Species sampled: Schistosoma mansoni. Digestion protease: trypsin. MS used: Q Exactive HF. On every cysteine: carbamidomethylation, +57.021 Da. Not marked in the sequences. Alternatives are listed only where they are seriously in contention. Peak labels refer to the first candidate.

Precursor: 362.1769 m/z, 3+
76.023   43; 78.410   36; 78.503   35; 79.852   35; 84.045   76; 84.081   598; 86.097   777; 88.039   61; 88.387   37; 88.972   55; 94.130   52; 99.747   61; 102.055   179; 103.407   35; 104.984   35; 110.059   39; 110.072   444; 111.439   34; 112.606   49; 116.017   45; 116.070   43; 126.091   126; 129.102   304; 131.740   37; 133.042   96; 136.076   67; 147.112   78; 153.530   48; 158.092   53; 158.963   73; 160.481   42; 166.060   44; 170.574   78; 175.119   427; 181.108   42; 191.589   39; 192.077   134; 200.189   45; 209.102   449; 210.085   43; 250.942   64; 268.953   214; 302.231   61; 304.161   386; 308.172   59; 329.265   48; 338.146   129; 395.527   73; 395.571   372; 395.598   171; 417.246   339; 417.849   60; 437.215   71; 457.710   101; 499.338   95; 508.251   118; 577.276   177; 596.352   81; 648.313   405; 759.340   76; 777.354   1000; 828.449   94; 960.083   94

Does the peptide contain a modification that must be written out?
Negative.

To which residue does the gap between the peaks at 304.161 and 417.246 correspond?
Between the peaks lies a gap of 113.085, matching leucine or isoleucine (L/I), for which the residue mass is 113.084.

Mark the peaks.
mz,ion
175.12,y1
304.16,y2
417.25,y3
577.28,y4
648.31,y5
777.35,y6
457.71,y7 2+
308.17,b3
437.22,b4
508.25,b5
158.09,y1-NH3
759.34,y6-H2O
181.11,int. AH-CO
209.10,int. AH
338.15,int. AHE
84.05,imm(E-H2O)
86.10,imm(L/I)
102.06,imm(E)
110.07,imm(H)
133.04,imm(C(cam))

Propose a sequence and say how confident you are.
VAHEACIER - 99%

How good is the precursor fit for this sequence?
The theoretical m/z is 362.1783, which gives an error of -3.9 ppm.